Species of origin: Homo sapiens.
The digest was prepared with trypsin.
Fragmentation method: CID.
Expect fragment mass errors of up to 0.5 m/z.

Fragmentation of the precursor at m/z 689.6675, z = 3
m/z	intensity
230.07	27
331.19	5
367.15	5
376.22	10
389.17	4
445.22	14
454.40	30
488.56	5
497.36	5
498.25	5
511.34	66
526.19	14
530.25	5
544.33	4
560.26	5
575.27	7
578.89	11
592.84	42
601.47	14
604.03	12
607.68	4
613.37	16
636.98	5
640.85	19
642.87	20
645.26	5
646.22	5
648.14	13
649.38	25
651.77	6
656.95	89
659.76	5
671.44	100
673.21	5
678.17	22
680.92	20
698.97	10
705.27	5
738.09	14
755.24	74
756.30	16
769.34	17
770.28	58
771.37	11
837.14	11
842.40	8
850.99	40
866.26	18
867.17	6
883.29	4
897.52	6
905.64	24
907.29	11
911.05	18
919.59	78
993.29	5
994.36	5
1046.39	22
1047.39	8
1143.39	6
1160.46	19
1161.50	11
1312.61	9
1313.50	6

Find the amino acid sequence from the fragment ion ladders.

The neutral mass of the precursor (m/z 689.6675, 3+) is 2065.981 Da.

Beginning at water plus a proton (19.018), read the y ions from the C-terminus:
y2 230.07: +211.05 = a gap (could be N + P, in either order)
y3 367.15: +137.08 = H
y4 530.25: +163.10 = Y
y6 755.24: +224.99 = a gap (could be P + Q, in either order)
y7 883.29: +128.05 = Q
y8 1046.39: +163.10 = Y
y9 1160.46: +114.07 = N
Step from the final y ion to the whole peptide (MH+): 906.53 = a gap (residues unknown)

b ladder, starting at 1.007 for a proton, read from the N-terminus:
b1 331.19: +330.18 = T with the terminal +229.16
b2 445.22: +114.03 = N
b4 671.44: +226.22 = a gap (could be E + P, or L/I + L/I, in either order)
b5 770.28: +98.84 = V
b6 907.29: +137.01 = H
b? 1312.61: +405.32 = a gap (residues unknown)

These singly charged ions give only part of the sequence: (tmt)-TN[gap 226.22]VHNYQ[gap 224.99]YH[gap 211.05].

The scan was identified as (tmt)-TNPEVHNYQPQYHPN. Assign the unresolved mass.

226.22 = PE (calculated 226.095)
224.99 = PQ (calculated 225.111)
211.05 = PN (calculated 211.096)
The peptide's calculated mass is 2065.981 Da.

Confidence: 99%
Identified fragments:
230.07 → y2+
331.19 → b1+
367.15 → y3+
445.22 → b2+
454.40 → b6++
511.34 → b7++
530.25 → y4+
592.84 → b8++
613.37 → b13+++
649.38 → y10++
656.95 → b9++
671.44 → b4+
698.97 → y11++
705.27 → b10++
755.24 → y6+
756.30 → y6+ M+1
769.34 → b11++
770.28 → b5+
771.37 → b5+ M+1
850.99 → b12++
883.29 → y7+
907.29 → b6+
919.59 → b13++
1046.39 → y8+
1047.39 → y8+ M+1
1143.39 → y9-NH3+
1160.46 → y9+
1161.50 → y9+ M+1
1312.61 → b9+
1313.50 → b9+ M+1